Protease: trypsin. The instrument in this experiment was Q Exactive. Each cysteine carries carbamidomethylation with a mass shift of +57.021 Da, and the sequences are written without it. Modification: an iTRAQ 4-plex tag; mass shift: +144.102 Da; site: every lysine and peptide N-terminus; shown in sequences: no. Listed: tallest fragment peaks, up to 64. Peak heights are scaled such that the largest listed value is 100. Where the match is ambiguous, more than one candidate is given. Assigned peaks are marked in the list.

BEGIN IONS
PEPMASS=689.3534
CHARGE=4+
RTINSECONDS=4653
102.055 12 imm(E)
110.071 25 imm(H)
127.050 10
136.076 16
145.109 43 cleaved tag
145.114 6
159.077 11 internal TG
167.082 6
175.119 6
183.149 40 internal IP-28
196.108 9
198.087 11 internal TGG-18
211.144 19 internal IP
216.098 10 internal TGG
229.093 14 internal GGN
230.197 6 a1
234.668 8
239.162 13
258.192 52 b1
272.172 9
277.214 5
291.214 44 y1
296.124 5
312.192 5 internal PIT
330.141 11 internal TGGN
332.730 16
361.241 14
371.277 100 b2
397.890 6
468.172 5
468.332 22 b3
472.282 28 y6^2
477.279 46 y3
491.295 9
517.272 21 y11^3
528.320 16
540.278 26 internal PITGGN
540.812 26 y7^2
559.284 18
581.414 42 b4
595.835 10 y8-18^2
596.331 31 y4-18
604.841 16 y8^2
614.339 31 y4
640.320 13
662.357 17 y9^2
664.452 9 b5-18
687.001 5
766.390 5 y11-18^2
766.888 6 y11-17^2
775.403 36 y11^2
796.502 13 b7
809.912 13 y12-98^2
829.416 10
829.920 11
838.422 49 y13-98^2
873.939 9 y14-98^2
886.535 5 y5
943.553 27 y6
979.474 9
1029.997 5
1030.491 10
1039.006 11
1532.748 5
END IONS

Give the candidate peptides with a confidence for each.
#1 LIPITGGNAGS(+79.97)PEDQHGKHGEK [99%]

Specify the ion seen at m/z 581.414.
That peak, m/z 581.414, is b4: the first 4 residues (LIPI), charge 1+.

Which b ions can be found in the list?
b1, b2, b3, b4 and b7.